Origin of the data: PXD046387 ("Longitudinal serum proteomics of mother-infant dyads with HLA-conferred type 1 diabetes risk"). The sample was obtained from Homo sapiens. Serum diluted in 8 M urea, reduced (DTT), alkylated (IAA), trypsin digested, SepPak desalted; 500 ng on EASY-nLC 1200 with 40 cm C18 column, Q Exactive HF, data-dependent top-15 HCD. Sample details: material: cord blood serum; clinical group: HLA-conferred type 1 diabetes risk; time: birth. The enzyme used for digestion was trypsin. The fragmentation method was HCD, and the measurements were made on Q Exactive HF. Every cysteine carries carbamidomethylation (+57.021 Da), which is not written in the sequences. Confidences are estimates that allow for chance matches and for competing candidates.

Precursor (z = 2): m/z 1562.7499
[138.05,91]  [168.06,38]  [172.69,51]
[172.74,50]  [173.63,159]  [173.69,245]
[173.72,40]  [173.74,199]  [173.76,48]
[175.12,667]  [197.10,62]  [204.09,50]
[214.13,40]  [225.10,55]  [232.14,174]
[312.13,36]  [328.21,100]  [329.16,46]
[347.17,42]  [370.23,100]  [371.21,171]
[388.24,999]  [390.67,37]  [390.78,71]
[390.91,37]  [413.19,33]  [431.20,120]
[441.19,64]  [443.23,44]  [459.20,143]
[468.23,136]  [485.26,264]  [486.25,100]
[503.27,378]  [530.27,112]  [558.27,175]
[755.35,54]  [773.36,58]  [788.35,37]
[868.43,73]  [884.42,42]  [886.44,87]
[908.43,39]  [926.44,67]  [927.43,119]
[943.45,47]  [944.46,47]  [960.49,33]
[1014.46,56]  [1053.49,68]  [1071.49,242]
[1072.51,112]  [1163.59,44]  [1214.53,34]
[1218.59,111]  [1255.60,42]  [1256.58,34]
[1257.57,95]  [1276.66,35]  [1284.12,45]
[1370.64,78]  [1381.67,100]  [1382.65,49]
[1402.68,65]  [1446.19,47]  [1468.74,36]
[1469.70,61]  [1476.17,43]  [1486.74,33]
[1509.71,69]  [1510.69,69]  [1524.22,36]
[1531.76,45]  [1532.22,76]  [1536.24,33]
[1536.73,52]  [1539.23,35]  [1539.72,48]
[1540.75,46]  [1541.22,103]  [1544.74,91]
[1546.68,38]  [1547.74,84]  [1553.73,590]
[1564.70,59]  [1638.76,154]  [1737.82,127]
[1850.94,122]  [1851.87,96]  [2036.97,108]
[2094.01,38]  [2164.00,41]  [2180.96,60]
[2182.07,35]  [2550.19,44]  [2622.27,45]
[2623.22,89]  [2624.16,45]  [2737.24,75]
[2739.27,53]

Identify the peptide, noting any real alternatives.
FSSHVGGTLGQFYQEVLWGSPAASDDGRR
Estimated probability: 99%
Alternative assignments: nothing close

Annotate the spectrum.
y1 at 175.12, int(SH-CO) at 197.10, int(GR) at 214.13, int(SH) at 225.10, int(SSH) at 312.13, int(DGR) at 329.16, y3-H2O at 370.23, y3-NH3 at 371.21, y3 at 388.24, a4 at 431.20, b4-H2O at 441.19, b4 at 459.20, y4-H2O at 485.26, y4-NH3 at 486.25, y4 at 503.27, a5 at 530.27, b5 at 558.27, b14²⁺ at 755.35, b8 at 773.36, b9-H2O at 868.43, b9 at 886.44, y9-H2O at 926.44, y9-NH3 at 927.43, b10 at 943.45, y9 at 944.46, y10-NH3 at 1014.46, y11-NH3 at 1071.49, b12 at 1218.59, y23²⁺ at 1255.60, y12-H2O at 1256.58, y12-NH3 at 1257.57, y24²⁺ at 1284.12, y13-NH3 at 1370.64, b13 at 1381.67, y14-H2O at 1468.74, y14-NH3 at 1469.70, y14 at 1486.74, b14 at 1509.71, precursor-H2O²⁺ at 1553.73, b15 at 1638.76, b16 at 1737.82, b18 at 2036.97, b19 at 2094.01, b20-NH3 at 2164.00, y24-NH3 at 2550.19, b26 at 2737.24

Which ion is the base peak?
mz=388.24; ion=y3; description=the last 3 residues (GRR), charge 1+

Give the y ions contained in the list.
y1, y3, y4, y9, y14, y23 and y24.

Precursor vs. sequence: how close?
Calc. m/z 1562.7472, error +1.7 ppm.